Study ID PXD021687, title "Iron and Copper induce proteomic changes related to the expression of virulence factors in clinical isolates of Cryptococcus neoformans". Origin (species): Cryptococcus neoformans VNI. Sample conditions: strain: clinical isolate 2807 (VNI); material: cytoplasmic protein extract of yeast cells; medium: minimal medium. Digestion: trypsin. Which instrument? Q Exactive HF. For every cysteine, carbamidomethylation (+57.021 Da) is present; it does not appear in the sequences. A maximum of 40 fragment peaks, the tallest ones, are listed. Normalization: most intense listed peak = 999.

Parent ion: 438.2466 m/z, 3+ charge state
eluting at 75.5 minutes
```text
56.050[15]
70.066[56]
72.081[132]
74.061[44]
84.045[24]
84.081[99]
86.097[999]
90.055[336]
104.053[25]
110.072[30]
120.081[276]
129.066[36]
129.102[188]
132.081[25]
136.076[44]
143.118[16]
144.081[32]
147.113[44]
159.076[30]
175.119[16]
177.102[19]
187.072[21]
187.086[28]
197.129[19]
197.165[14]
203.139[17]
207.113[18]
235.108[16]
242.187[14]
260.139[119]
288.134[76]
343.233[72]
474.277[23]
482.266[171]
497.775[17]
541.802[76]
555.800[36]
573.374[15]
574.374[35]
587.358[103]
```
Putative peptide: KIIEGHVADFLA
Certainty: probable
Next best: n/a
Mods: none
Theoretical neutral mass: 1311.7187 Da
Matched intensity: 65%
Bonds covered: 4 of 11
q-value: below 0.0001
Source protein: ATP synthase subunit alpha (CNAG_05750, J9VP88)
Peaks accounted for:
```text
56.050[15] none
70.066[56] none
72.081[132] immonium V
74.061[44] none
84.045[24] immonium E-H2O
84.081[99] immonium K-NH3
86.097[999] immonium L/I
90.055[336] y1
104.053[25] none
110.072[30] immonium H
120.081[276] immonium F
129.066[36] none
129.102[188] none
132.081[25] none
136.076[44] none
143.118[16] none
144.081[32] none
147.113[44] none
159.076[30] int(EG-CO)
175.119[16] none
177.102[19] none
187.072[21] int(EG)
187.086[28] none
197.129[19] none
197.165[14] none
203.139[17] y2
207.113[18] none
235.108[16] none
242.187[14] b2
260.139[119] none
288.134[76] none
343.233[72] none
474.277[23] none
482.266[171] b9(2+)
497.775[17] none
541.802[76] none
555.800[36] b10(2+)
573.374[15] none
574.374[35] none
587.358[103] none
```